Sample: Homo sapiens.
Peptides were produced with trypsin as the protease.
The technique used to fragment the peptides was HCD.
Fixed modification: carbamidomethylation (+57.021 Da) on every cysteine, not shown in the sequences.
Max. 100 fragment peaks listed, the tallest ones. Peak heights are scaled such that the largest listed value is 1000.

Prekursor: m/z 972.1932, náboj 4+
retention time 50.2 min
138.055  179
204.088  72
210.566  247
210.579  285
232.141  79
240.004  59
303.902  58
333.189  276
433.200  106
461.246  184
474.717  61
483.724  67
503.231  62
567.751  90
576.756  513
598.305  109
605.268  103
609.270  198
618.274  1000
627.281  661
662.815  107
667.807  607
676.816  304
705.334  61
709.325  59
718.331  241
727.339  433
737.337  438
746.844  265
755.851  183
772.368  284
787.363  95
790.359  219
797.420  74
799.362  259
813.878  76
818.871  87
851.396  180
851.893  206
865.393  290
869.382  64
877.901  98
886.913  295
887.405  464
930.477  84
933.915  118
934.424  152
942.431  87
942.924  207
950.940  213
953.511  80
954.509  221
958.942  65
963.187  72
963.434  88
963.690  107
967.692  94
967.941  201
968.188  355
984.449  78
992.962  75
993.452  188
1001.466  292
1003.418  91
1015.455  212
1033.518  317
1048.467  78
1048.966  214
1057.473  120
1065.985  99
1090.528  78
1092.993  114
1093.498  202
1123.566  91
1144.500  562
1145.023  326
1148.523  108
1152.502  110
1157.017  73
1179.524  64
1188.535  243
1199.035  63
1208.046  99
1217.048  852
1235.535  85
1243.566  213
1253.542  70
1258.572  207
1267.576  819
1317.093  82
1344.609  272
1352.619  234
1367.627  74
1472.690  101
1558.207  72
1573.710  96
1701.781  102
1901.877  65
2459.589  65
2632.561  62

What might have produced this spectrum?
EQDRAHQTGETVTGSGTQ[Deamidated]TQAGATQTVEQDSSHQTGR
Assignment confidence: 0.99

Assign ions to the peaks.
232.141 (y2); 333.189 (y3); 461.246 (y4); 598.305 (y5); 772.368 (y7); 887.405 (y8); 1015.455 (y9); 1144.500 (y10); 1243.566 (y11); 1344.609 (y12); 1472.690 (y13); 1573.710 (y14); 787.363 (y14^2); 1701.781 (y16); 851.396 (y16^2); 886.913 (y17^2); 950.940 (y18^2); 1001.466 (y19^2); 1065.985 (y20^2); 1145.023 (y22^2); 1188.535 (y23^2); 1217.048 (y24^2); 1267.576 (y25^2); 1317.093 (y26^2); 1367.627 (y27^2); 737.337 (b6); 865.393 (b7); 433.200 (b7^2); 483.724 (b8^2); 1152.502 (b10); 576.756 (b10^2); 1253.542 (b11); 627.281 (b11^2); 1352.619 (b12); 676.816 (b12^2); 727.339 (b13^2); 755.851 (b14^2); 799.362 (b15^2); 942.924 (b18^2); 993.452 (b19^2); 1057.473 (b20^2); 1092.993 (b21^2); 1157.017 (b23^2); 869.382 (y8-H2O); 813.878 (y15-H2O^2); 877.901 (y17-H2O^2); 942.431 (y18-NH3^2); 992.962 (y19-NH3^2); 1179.524 (y23-H2O^2); 1208.046 (y24-H2O^2); 1258.572 (y25-H2O^2); 474.717 (b8-H2O^2); 503.231 (b9-H2O^2); 567.751 (b10-H2O^2); 1235.535 (b11-H2O); 618.274 (b11-H2O^2); 667.807 (b12-H2O^2); 718.331 (b13-H2O^2); 746.844 (b14-H2O^2); 790.359 (b15-H2O^2); 818.871 (b16-H2O^2); 933.915 (b18-H2O^2); 984.449 (b19-H2O^2); 1048.467 (b20-H2O^2); 1048.966 (b20-NH3^2); 1148.523 (b23-NH3^2); 1199.035 (b24-NH3^2); 967.692 (prec-H2O^4); 967.941 (prec-NH3^4); 851.893 (y16^2 13C); 934.424 (b18-H2O^2 13C); 968.188 (prec-NH3^4 13C); 1093.498 (b21^2 13C)

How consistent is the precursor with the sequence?
Error +1.1 ppm vs. calculated m/z 972.1921.